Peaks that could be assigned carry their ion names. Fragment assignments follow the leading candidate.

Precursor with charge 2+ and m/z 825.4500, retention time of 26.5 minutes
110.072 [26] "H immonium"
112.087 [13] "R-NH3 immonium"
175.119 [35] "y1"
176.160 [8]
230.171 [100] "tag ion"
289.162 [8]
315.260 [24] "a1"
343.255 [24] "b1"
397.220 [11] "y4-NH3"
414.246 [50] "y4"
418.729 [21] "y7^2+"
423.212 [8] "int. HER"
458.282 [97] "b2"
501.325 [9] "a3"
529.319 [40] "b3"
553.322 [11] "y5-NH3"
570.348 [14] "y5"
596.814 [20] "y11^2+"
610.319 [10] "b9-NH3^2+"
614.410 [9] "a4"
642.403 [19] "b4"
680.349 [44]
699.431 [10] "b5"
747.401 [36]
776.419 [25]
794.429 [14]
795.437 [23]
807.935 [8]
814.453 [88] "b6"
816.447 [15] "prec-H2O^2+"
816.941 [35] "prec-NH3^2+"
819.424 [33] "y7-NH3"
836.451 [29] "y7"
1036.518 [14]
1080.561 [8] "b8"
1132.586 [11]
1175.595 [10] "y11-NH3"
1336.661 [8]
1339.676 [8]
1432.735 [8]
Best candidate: (tmt)-LDAIGDHERPAAR - 0.99
Modifications: a TMT 6/10/11-plex tag on the N-terminus | Elemental formula: C67[13C]4H117N22[15N]O22 | Calculated mass: 1648.8848 Da | Error: +0.4 ppm | Share of listed intensity explained: 78% | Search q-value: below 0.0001 | Protein's organism: Mus musculus | Neutral mass: 1648.885 Da

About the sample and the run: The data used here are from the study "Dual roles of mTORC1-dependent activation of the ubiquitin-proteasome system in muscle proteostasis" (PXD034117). Sample from Mus musculus. For digestion, trypsin was used. The experiment used Q Exactive HF as its mass spectrometer.